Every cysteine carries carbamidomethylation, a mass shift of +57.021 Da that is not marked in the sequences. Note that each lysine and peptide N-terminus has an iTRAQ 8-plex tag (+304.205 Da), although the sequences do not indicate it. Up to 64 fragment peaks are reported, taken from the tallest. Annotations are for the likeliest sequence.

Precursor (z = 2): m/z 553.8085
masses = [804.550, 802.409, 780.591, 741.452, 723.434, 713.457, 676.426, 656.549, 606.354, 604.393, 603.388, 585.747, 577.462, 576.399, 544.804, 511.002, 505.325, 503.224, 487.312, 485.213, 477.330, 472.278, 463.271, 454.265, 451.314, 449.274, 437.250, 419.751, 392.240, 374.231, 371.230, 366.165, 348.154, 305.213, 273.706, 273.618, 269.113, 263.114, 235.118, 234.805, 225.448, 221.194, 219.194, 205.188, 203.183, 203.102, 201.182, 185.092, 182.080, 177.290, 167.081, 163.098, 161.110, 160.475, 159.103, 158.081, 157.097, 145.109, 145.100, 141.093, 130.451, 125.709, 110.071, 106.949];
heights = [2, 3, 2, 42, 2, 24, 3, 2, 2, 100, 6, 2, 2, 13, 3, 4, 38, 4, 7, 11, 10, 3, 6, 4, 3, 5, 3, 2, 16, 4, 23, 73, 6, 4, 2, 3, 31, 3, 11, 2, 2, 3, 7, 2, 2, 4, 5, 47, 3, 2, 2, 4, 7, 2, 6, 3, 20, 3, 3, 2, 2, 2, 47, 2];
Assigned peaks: 182.080 [y1], 269.113 [y2], 366.165 [y3], 503.224 [y4], 392.240 [b1], 505.325 [b2], 604.393 [b3], 741.452 [b4], 371.230 [b4 2+], 419.751 [b5 2+], 463.271 [b6 2+], 348.154 [y3-H2O], 485.213 [y4-H2O], 487.312 [b2-H2O], 723.434 [b4-H2O], 454.265 [b6-H2O 2+], 477.330 [a2], 576.399 [a3], 713.457 [a4], 544.804 [p-H2O 2+], 157.097 [PS-CO internal], 167.081 [PS-H2O internal], 185.092 [PS internal], 235.118 [HP internal], 110.071 [H immonium], 305.213 [cleaved tag]
Possible sequences:
- SIVHPSY (confident, 99%)
Chemical formula: C44[13C]7H79N12[15N]O14 | Calculated monoisotopic mass: 1105.6075 Da | Cleavages seen: 6 of 6 | Observed mass: 1105.602 Da | Residues whose order the peaks leave open: none

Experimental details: The sample originates from Phaeodactylum tricornutum. Conditions of this sample: material: cells; fraction: fraction 4. Note that the instrument was LTQ Orbitrap Velos.